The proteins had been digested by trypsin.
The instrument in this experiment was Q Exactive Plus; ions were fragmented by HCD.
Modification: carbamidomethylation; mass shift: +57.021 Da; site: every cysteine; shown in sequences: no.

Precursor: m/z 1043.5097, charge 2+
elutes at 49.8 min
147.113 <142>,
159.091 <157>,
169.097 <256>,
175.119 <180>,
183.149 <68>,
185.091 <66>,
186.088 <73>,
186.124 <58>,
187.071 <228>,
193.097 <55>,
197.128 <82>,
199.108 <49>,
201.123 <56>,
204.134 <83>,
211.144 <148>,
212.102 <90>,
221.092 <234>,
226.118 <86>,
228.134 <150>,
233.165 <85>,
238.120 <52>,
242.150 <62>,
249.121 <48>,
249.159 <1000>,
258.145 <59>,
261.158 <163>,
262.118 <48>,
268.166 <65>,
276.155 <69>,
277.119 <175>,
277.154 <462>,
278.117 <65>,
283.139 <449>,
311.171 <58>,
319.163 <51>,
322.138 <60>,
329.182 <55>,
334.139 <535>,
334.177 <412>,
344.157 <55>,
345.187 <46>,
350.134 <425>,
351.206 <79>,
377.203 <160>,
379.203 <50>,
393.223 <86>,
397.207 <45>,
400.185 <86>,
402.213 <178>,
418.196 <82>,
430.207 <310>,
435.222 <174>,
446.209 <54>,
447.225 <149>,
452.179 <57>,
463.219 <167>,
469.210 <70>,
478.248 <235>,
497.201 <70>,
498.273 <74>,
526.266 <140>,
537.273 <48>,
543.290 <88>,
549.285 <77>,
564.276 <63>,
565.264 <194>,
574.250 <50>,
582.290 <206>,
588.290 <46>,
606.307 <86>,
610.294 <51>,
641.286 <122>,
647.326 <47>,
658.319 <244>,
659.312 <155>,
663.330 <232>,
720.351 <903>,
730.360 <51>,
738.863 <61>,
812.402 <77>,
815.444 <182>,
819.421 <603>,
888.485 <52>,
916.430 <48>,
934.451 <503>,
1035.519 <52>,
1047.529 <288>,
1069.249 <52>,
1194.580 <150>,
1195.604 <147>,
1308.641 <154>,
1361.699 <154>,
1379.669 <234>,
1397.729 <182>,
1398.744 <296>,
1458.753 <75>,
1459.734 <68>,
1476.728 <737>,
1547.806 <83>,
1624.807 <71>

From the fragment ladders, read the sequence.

The precursor is at m/z 1043.5097, its charge is 2+, and its neutral mass is 2085.005 Da.

Here is the y series, read from the C-terminus and starting from water plus a proton (19.018):
y1 147.113: +128.095 = K
y2 276.155: +129.042 = E
y3 377.203: +101.048 = T
y4 478.248: +101.045 = T
y5 549.285: +71.037 = A
y6 606.307: +57.022 = G
y7 663.330: +57.023 = G
y8 720.351: +57.021 = G
y9 819.421: +99.070 = V
y10 934.451: +115.030 = D
y11 1047.529: +113.078 = L/I
y13 1308.641: +261.112 = a gap that may be F + N (this step gives no order)
y14 1379.669: +71.028 = A
y15 1476.728: +97.059 = P
Delta mass, final y ion to intact peptide (MH+): 609.28 = an unread stretch

b series, N-terminal end first, starting from the mass of a proton (1.007):
b2 277.154: +276.147 = a gap that may be L/I + Y (this step gives no order)
b3 334.177: +57.023 = G
b4 463.219: +129.042 = E
b5 610.294: +147.075 = F

Result: [gap 276.147]GEFPA[gap 261.112]LDVGGGATTEK, incomplete where a mass is shown. Leu and Ile weigh the same, so both are written L.

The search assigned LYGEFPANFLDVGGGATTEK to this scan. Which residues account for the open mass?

Gap 276.147 -> LY (276.147)
Gap 261.112 -> NF (261.111)
The peptide's calculated mass is 2085.005 Da.

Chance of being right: 0.99
Labelled peaks:
y1 147.11
y2 276.16
y3 377.20
y4 478.25
y5 549.29
y6 606.31
y7 663.33
y8 720.35
y9 819.42
y10 934.45
y11 1047.53
y13 1308.64
y14 1379.67
y15 1476.73
y15^2 738.86
y16^2 812.40
b2 277.15
b3 334.18
b4 463.22
b5 610.29
y2-H2O 258.15
y6-H2O 588.29
y10-H2O 916.43
y15-NH3^2 730.36
a2 249.16
a4 435.22
a5 582.29
int PA 169.10
int AN 186.09
int GE 187.07
int YG-CO 193.10
int YG 221.09
int FL-CO 233.17
int EF-CO 249.12
int FL 261.16
int NF 262.12
int EF 277.12
int PAN 283.14
int GEF 334.14
int YGE 350.13
int FPAN 430.21
int YGEF 497.20
int PANFL 543.29
int PANFLD 658.32